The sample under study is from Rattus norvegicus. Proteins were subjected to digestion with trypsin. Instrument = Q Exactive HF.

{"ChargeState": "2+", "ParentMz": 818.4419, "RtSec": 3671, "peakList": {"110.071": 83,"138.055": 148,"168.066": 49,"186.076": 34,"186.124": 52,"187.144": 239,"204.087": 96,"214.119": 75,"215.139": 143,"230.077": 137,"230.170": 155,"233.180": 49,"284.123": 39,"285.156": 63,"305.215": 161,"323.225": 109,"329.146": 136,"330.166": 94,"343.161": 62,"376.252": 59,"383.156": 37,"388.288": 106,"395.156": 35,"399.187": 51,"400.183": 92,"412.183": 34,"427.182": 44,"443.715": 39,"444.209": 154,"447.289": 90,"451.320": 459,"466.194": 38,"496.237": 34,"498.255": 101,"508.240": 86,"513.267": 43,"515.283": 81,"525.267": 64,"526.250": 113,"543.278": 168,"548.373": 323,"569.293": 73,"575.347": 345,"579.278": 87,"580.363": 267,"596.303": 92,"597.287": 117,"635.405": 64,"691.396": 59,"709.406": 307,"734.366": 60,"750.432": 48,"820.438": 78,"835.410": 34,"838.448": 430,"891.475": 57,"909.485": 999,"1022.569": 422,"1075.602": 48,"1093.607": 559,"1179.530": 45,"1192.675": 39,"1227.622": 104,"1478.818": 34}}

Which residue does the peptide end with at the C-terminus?
Residue: lysine (K).

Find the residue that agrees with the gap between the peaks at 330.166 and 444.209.
Gap of 114.043 observed, consistent with residue mass 114.043 for asparagine (N).

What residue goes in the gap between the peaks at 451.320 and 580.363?
That is a gap of 129.043, so it matches glutamate (E) (residue mass 129.043).

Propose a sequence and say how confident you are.
TLDNVAIAEEEK[TMTpro] [99%]

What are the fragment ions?
451.320 (y1); 580.363 (y2); 709.406 (y3); 838.448 (y4); 909.485 (y5); 1022.569 (y6); 1093.607 (y7); 1192.675 (y8); 215.139 (b2); 330.166 (b3); 444.209 (b4); 543.278 (b5); 691.396 (y3-18); 820.438 (y4-18); 891.475 (y5-18); 1075.602 (y7-18); 427.182 (b4-17); 525.267 (b5-18); 526.250 (b5-17); 596.303 (b6-18); 597.287 (b6-17); 187.144 (a2); 515.283 (a5); 186.124 (int NV-28); 214.119 (int NV); 230.077 (int DN); 285.156 (int NVA); 329.146 (int DNV); 343.161 (int LDN); 400.183 (int DNVA); 305.215 (intact tag)

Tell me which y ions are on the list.
y1, y2, y3, y4, y5, y6, y7 and y8.

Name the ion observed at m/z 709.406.
The peak at m/z 709.406 is y3: the last 3 residues (EEK), charge 1+.

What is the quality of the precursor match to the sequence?
Referenced to the computed m/z of 818.4417, the error is +0.3 ppm.

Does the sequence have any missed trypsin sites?
No site was missed.